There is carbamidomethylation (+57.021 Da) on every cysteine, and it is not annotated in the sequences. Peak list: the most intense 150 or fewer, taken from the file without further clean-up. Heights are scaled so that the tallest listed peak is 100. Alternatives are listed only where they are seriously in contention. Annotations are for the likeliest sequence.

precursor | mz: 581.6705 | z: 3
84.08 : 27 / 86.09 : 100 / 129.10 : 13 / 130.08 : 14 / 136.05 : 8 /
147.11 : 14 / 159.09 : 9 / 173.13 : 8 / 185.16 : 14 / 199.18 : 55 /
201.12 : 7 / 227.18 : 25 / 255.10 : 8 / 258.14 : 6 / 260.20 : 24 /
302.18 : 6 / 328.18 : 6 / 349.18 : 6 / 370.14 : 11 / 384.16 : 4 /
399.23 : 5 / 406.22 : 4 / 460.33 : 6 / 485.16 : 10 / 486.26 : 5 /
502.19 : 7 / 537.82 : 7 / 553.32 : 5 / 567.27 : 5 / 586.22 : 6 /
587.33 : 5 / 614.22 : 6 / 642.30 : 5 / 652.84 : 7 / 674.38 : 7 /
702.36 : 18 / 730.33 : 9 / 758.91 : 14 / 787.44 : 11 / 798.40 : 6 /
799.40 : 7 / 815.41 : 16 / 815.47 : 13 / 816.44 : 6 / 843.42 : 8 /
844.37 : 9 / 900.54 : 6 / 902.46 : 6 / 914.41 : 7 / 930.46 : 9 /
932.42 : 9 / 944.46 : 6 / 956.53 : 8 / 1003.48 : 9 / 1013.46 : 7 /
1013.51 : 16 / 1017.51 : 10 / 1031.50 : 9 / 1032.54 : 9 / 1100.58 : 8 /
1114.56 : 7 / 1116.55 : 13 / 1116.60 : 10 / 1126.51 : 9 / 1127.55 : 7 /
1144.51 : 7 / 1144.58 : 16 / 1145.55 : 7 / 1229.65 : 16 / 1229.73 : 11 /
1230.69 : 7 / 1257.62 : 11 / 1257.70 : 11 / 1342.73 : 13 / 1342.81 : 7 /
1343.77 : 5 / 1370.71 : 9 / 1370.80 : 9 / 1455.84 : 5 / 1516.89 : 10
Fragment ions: 147.11 [y1 +K] | 260.20 [y2 +L] | 537.82 [y9^2] | 652.84 [y11^2 +DD] | 702.36 [y12^2 +V] | 758.91 [y13^2 +L] | 815.47 [y14^2 +L] | 227.18 [b2 +IL] | 1370.71 [b12] | 1342.73 [a12] | 399.23 [int. REL] | 502.19 [int. DDDR] | 86.09 [imm(L/I)]
Putative peptide: ILLVDDDRELTSLLK (confidence 99%)
Mods: none | Precursor mass error: +4.1 ppm | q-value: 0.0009 | Neutral mass: 1741.990 Da | Stretches of unproven order: D7-S12

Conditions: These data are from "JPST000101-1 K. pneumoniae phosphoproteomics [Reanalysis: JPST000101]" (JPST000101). The sample comes from Klebsiella pneumoniae. Phosphoproteomics of bacteria using a phosphopeptide enrichment protocol designed to identify over 1000 phosphopeptides from a single bacterial sample, used to define serine/threonine phosphorylation motifs. Sample conditions: extract: phosphopeptide enrichment. Digestion protease: trypsin. Data were collected on TripleTOF 5600.